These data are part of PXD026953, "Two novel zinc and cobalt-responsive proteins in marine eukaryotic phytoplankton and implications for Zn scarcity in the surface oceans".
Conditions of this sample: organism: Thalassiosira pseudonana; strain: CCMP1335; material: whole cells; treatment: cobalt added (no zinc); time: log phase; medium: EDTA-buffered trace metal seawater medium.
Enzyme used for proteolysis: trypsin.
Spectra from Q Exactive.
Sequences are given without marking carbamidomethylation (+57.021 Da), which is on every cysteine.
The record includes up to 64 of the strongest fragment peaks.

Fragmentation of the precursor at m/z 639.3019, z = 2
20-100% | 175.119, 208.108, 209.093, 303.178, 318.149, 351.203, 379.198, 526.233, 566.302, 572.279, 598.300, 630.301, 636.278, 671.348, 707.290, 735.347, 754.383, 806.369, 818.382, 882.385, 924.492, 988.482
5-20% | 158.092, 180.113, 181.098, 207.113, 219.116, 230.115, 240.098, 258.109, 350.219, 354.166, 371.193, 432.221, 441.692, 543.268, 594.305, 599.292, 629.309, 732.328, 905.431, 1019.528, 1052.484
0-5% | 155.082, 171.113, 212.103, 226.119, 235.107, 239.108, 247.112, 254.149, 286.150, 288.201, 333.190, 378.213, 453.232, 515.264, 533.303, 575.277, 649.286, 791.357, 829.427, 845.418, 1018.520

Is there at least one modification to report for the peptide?
Yes, as follows: oxidation on M5 and oxidation on M8.

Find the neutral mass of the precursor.
The neutral mass is 1276.589 Da, from (m/z − 1.00728) × 2.

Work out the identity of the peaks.
175.119,y1 +R
303.178,y2 +Q
432.221,y3 +E
636.278,y5 +GM[Oxidation]
735.347,y6 +V
882.385,y7 +M[Oxidation]
441.692,y7^2
1052.484,y9 +GI
575.277,y10^2 +P
226.119,b2 +QP
158.092,y1-NH3
286.150,y2-NH3
572.279,y5-CH4SO
671.348,y6-CH4SO
818.382,y7-CH4SO
208.108,b2-H2O
209.093,b2-NH3
378.213,b4-H2O
379.198,b4-NH3
526.233,b5-NH3
630.301,precursor-H2O^2
155.082,int(PG)
171.113,int(GI)
219.116,int(M[Oxidation]V-CO)
230.115,int(EQ-CO)
240.098,int(EQ-H2O)
247.112,int(M[Oxidation]V)
258.109,int(EQ)
318.149,int(GIM[Oxidation])

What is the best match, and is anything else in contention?
QPGIM[Oxidation]VGM[Oxidation]EQR, almost certain

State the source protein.
Actin/actin like protein (ACT1, B7G878, Phaeodactylum tricornutum), residues 42 to 52; the same sequence is also encoded elsewhere (other genes: 5).